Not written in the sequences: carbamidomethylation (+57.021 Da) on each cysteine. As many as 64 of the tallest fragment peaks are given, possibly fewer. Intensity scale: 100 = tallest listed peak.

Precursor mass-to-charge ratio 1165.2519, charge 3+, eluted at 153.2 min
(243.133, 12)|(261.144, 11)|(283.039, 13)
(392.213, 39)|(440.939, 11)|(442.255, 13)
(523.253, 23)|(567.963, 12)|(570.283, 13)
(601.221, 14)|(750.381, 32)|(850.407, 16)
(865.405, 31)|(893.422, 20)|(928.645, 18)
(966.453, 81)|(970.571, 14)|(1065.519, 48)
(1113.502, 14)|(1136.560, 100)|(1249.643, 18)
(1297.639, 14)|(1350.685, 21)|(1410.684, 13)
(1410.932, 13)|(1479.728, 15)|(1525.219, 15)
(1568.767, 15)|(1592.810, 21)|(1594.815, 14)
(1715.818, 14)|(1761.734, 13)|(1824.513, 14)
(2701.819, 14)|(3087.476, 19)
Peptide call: LAIDGSLNHMLMNTGFSVLETIAVTDNLMSTGK, fairly high, 90%
Formula: C150H249N39O50S3 | Precursor error: +1.0 ppm | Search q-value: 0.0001 | Protein match: Vitellogenin domain-containing protein (pum2, A0A671WBH0) | Position in protein: 1351-1383 | Protein's organism: Sparus aurata | Observed mass: 3492.734 Da | Residues whose order the peaks leave open: L1-N13, T14-F16, S17-V18, N27-L28, S30-K33
Ion assignments: y11 = 1136.560; y9 = 966.453; y10 = 1065.519; y4 = 392.213; y7 = 750.381; y8 = 865.405; y5 = 523.253; y13 = 1350.685; y15 = 1592.810; b17-17^2 = 893.422; y12 = 1249.643; y14 = 1479.728; b16 = 1715.818; b13 = 1410.684; internal LE = 243.133

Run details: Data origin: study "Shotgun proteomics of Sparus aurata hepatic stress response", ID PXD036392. Material from Sparus aurata was analysed. Recorded for this sample: material: liver; trial: overcrowding; time: 54 days. Enzyme: trypsin. Measured on Q Exactive.